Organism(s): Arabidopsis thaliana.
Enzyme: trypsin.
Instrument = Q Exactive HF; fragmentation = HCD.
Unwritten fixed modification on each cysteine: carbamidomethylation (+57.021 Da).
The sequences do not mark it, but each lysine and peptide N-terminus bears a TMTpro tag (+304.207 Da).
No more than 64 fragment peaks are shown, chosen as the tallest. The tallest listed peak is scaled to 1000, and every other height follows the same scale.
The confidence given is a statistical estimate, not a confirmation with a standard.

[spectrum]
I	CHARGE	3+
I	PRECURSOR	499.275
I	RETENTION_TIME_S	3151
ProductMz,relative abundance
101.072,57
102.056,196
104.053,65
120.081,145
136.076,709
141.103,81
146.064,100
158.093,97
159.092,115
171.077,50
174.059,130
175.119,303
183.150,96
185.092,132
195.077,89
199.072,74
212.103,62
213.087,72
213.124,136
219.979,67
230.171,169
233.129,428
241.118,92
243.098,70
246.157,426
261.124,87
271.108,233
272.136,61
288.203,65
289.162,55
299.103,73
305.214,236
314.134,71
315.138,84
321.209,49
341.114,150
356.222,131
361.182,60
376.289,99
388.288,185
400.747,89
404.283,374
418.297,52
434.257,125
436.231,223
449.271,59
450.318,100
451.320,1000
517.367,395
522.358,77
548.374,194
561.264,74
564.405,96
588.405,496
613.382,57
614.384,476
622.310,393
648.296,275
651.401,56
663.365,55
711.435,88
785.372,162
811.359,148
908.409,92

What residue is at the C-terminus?
That is arginine (R).

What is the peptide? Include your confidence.
VLAPYSAEDAR, probability 99%

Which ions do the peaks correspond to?
136.076 is immonium Y; 588.405 is b3+; 246.157 is y2+; 517.367 is b2+; 404.283 is b1+; 175.119 is y1+; 648.296 is y6+; 305.214 is whole tag; 102.056 is immonium E; 811.359 is y7+; 376.289 is a1+; 158.093 is y1-NH3+; 908.409 is y8+; 561.264 is y5+; 361.182 is y3+

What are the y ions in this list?
y1, y2, y3, y5, y6, y7 and y8.